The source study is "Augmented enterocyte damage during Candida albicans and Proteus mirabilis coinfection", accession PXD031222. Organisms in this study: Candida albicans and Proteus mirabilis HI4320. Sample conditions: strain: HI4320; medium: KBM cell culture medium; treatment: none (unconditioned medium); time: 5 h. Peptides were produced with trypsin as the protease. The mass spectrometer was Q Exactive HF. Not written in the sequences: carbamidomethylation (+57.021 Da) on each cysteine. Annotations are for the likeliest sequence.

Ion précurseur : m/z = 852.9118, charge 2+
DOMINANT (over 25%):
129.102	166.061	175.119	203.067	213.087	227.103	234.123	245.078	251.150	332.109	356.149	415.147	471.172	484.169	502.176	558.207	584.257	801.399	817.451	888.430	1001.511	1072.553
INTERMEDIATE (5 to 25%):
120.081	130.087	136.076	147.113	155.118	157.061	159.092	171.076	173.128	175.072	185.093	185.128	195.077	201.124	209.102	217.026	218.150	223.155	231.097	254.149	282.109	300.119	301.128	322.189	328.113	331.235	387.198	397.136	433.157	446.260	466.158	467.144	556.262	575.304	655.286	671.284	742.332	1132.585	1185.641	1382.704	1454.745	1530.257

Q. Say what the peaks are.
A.
- y1 +K, 147.113
- y2 +A, 218.150
- y3 +I, 331.235
- y4 +D, 446.260
- y5 +E, 575.304
- y7 +PE, 801.399
- y8 +S, 888.430
- y9 +L, 1001.511
- y10 +A, 1072.553
- y11 +I, 1185.641
- b2 +SD, 203.067
- b3 +E, 332.109
- b4 +T, 433.157
- y1-H2O, 129.102
- y1-NH3, 130.087
- y2-NH3, 201.124
- b4-H2O, 415.147
- b5-H2O, 502.176
- a2, 175.072
- PEED internal, 471.172
- PEEDI internal, 584.257

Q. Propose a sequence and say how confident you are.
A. SDETSIALSPEEDIAK
Match confidence: 0.99
Lower-ranked matches: none

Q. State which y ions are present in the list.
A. y1, y2, y3, y4, y5, y7, y8, y9, y10 and y11.

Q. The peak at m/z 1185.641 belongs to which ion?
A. The peak at m/z 1185.641 is y11: the last 11 residues (IALSPEEDIAK), charge 1+.

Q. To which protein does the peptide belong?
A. Na(+)-translocating NADH-quinone reductase subunit C (nqrC, B4EUT6, Proteus mirabilis), residues 102 to 117.